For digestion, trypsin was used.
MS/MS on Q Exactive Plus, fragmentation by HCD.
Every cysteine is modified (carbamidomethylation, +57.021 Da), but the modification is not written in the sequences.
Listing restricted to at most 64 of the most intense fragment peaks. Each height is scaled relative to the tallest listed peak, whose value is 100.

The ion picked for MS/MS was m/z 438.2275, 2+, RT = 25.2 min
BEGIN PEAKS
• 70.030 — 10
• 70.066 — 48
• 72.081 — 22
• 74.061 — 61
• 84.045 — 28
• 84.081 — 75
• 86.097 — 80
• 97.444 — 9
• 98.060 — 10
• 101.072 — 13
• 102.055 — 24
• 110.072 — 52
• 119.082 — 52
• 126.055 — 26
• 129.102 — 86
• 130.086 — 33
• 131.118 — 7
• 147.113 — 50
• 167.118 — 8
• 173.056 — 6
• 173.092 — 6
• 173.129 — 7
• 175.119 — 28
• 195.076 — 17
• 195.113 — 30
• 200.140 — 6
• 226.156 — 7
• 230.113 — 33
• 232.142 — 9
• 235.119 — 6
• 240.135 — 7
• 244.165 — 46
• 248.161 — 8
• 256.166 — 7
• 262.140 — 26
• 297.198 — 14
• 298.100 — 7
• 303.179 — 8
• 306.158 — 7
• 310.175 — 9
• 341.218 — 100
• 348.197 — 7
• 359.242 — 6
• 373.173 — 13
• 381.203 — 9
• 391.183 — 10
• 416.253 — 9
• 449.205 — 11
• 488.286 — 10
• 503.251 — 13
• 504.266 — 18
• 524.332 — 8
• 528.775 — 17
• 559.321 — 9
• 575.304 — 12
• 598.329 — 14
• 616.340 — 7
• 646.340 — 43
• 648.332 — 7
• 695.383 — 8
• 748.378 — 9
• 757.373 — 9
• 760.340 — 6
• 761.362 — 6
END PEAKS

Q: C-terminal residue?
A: K, that is, lysine.

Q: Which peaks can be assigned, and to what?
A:
147.11  y1 +K
262.14  y2 +D
391.18  y3 +E
504.27  y4 +L
575.30  y5 +A
646.34  y6 +A
230.11  b2 +TQ
129.10  y1-H2O
130.09  y1-NH3
373.17  y3-H2O
757.37  y7-NH3
74.06  a1
256.17  internal-AAL
84.05  immonium E-H2O
84.08  immonium K-NH3
86.10  immonium L/I
101.07  immonium Q
102.06  immonium E

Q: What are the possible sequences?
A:
1. TQAALEDK 0.99

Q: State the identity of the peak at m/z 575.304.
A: m/z 575.304 represents y5, namely the last 5 residues (ALEDK), charge 1+.

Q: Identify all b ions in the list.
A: b2.

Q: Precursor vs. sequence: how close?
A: Error +1.0 ppm vs. calculated m/z 438.2271.